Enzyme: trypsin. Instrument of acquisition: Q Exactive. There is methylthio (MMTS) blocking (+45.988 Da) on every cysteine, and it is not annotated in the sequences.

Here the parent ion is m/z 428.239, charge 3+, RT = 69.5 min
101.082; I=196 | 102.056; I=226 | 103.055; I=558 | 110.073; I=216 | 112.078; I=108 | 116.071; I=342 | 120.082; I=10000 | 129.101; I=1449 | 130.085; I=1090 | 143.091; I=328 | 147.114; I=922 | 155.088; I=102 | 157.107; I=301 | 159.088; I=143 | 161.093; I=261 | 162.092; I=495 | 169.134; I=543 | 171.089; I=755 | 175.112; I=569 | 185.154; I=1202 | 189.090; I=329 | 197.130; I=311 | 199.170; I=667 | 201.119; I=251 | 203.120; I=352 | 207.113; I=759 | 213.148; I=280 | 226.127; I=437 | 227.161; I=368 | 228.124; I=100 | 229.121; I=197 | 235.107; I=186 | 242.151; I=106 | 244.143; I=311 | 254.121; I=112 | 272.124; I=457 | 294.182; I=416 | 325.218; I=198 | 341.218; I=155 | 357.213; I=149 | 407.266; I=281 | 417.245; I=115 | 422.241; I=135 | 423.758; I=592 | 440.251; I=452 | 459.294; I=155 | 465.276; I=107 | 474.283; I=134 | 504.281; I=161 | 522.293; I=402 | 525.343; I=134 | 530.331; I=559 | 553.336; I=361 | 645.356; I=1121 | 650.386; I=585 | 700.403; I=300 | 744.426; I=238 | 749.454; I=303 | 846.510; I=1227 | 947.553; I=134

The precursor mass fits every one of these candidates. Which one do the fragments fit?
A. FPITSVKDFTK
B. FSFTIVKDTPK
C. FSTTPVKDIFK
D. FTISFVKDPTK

Choice C, FSTTPVKDIFK. Compare the matched b and y ions: 2 for A, 2 for B, 11 for C and 1 for D.

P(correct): 0.99
Fragment assignments: 120.082 is immonium F, 129.101 is y1-H2O, 130.085 is y1-NH3, 147.114 is y1, 169.134 is PV-CO internal, 197.130 is PV internal, 207.113 is a2, 229.121 is DI internal, 235.107 is b2, 294.182 is y2, 357.213 is KDI internal, 407.266 is y3, 422.241 is precursor-H2O+++, 423.758 is y7++, 440.251 is PVKD internal, 465.276 is y8-H2O++, 474.283 is y8++, 504.281 is y4-H2O, 522.293 is y4, 553.336 is PVKDI internal, 650.386 is y5, 700.403 is PVKDIF internal, 749.454 is y6, 846.510 is y7, 947.553 is y8